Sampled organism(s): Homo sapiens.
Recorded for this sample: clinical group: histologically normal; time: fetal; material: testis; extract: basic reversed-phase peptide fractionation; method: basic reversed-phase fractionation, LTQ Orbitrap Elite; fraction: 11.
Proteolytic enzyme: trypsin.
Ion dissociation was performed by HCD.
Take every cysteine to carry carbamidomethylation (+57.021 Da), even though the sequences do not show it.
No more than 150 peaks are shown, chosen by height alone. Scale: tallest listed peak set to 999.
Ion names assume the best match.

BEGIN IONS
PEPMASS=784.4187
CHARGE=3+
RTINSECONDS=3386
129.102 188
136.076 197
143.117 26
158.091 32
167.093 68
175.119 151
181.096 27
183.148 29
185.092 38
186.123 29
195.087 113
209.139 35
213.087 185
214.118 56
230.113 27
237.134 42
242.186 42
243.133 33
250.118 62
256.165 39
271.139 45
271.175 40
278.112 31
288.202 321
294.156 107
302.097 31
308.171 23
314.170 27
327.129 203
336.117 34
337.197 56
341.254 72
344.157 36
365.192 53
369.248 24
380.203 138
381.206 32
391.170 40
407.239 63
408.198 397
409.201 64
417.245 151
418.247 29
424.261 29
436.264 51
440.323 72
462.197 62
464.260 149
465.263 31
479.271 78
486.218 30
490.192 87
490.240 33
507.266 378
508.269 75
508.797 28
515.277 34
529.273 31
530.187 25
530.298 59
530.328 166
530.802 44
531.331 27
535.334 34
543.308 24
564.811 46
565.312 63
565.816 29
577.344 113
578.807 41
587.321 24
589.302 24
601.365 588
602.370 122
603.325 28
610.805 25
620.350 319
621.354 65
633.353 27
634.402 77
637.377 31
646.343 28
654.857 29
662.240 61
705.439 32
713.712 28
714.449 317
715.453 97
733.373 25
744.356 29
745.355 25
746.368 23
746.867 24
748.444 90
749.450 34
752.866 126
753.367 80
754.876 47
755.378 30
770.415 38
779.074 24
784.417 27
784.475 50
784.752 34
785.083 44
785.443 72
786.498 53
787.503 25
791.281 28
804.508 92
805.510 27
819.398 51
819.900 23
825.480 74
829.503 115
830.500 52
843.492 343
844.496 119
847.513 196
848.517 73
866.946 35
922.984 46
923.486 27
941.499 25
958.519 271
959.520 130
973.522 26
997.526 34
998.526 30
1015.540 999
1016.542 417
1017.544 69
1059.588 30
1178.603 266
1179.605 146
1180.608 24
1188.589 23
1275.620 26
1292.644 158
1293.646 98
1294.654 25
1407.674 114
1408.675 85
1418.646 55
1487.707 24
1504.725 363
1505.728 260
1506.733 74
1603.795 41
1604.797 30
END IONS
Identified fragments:
175.119: y1 +R
288.202: y2 +L
417.245: y3 +E
530.328: y4 +I
601.365: y5 +A
714.449: y6 +I
843.492: y7 +E
958.519: y8 +D
1015.540: y9 +G
1178.603: y10 +Y
1292.644: y11 +N
1407.674: y12 +D
1504.725: y13 +P
752.866: y13++
1603.795: y14 +V
922.984: y16++ +IK
214.118: b2 +(+43.01)-GI
271.139: b3 +G
408.198: b4 +H
507.266: b5 +V
620.350: b6 +I
748.444: b7 +K
847.513: b8 +V
424.261: b8++
1059.588: b10 +PD
530.298: b10++
587.321: b11++ +N
754.876: b14++ +YGD
819.398: b15++ +E
158.091: y1-NH3
271.175: y2-NH3
825.480: y7-H2O
941.499: y8-NH3
997.526: y9-H2O
1275.620: y11-NH3
1487.707: y13-NH3
744.356: y13-NH3++
829.503: b8-H2O
578.807: b11-NH3++
746.368: b14-NH3++
186.123: a2
380.203: a4
479.271: a5
784.417: prec+++
167.093: internal GH-CO
185.092: internal PD-CO
195.087: internal GH
209.139: internal HV-CO
213.087: internal PD
237.134: internal HV
242.186: internal IK
243.133: internal EI
250.118: internal NY-CO
278.112: internal NY
294.156: internal GHV
302.097: internal GDE
308.171: internal IGH
314.170: internal EIA
327.129: internal PDN
336.117: internal YGD
341.254: internal VIK
407.239: internal IGHV
440.323: internal VIKV
490.192: internal PDNY
662.240: internal PDNYGD
136.076: Y immonium
381.206: a4 iso1
409.201: b4 iso1
418.247: y3 iso1
508.269: b5 iso1
530.802: b10++ iso1
531.331: y4 iso1
602.370: y5 iso1
621.354: b6 iso1
715.453: y6 iso1
746.867: b14-NH3++ iso1
749.450: b7 iso1
753.367: y13++ iso1
755.378: b14++ iso1
784.752: prec+++ iso1
785.083: prec+++ iso2
819.900: b15++ iso1
830.500: b8-H2O iso1
844.496: y7 iso1
848.517: b8 iso1
923.486: y16++ iso1
959.520: y8 iso1
998.526: y9-H2O iso1
1016.542: y9 iso1
1017.544: y9 iso2
1179.605: y10 iso1
1180.608: y10 iso2
1293.646: y11 iso1
1294.654: y11 iso2
1408.675: y12 iso1
1505.728: y13 iso1
1506.733: y13 iso2
1604.797: y14 iso1
Putative IDs: {"(+43.01)-GIGHVIKVPDNYGDEIAIELR": "99%"}
PTMs: carbamylation on the N-terminus
Chemical formula: C104H167N29O33
Theoretical neutral mass: 2350.2281 Da
Precursor error: +2.6 ppm
Share of listed intensity explained: 83%
Backbone bonds with an ion: 19 of 20
Taxon: Homo sapiens
Measured neutral mass: 2350.234 Da